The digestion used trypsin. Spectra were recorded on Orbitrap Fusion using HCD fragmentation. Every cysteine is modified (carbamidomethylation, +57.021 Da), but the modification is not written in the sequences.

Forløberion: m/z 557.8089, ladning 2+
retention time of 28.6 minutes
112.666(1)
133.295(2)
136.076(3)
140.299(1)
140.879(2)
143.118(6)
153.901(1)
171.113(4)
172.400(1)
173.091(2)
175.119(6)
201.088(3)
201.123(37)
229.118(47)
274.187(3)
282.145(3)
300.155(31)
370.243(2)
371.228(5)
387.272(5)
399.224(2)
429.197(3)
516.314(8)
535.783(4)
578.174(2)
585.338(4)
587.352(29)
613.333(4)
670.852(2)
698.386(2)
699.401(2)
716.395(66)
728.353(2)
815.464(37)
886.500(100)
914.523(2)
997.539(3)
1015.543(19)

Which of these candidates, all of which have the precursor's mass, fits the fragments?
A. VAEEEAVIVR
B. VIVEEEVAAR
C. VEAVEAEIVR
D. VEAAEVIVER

C

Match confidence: 99%
Ion assignments: int(AV-CO) at 143.118, int(AV) at 171.113, int(EA-CO) at 173.091, y1 at 175.119, int(EA) at 201.088, a2 at 201.123, b2 at 229.118, y2 at 274.187, b3-H2O at 282.145, b3 at 300.155, y3-NH3 at 370.243, a4 at 371.228, y3 at 387.272, b4 at 399.224, int(EAVE) at 429.197, y4 at 516.314, y5 at 587.352, y6-H2O at 698.386, y6 at 716.395, b7 at 728.353, y7 at 815.464, y8 at 886.500, y9-H2O at 997.539, y9 at 1015.543